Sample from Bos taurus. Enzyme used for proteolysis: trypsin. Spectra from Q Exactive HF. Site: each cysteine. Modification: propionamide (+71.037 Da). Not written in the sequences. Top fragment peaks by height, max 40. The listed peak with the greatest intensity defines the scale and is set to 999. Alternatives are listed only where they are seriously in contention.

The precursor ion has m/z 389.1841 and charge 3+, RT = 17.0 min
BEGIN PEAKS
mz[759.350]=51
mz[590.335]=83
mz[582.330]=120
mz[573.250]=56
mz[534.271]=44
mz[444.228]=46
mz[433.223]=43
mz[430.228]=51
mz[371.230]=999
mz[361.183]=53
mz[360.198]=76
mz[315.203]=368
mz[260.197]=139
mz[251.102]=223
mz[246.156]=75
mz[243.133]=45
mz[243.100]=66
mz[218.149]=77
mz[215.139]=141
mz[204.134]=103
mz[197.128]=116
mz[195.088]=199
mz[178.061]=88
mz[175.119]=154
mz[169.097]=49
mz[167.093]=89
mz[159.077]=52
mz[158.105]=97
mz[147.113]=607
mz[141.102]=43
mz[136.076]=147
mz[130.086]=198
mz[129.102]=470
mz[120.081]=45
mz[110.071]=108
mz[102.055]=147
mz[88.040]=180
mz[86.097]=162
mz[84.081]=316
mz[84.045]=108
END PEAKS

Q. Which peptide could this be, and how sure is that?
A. DYKAEEDPAK [99%]

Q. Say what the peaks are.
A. 147.113 y1, 218.149 y2, 315.203 y3, 158.105 y3^2+, 430.228 y4, 759.350 y7, 444.228 y8^2+, 129.102 y1-H2O, 130.086 y1-NH3, 88.040 a1, 251.102 a2, 84.045 imm(E-H2O), 84.081 imm(K-NH3), 102.055 imm(E), 136.076 imm(Y)

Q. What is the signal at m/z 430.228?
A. m/z 430.228 represents y4, namely the last 4 residues (DPAK), charge 1+.

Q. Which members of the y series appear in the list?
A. y1, y2, y3, y4, y7 and y8.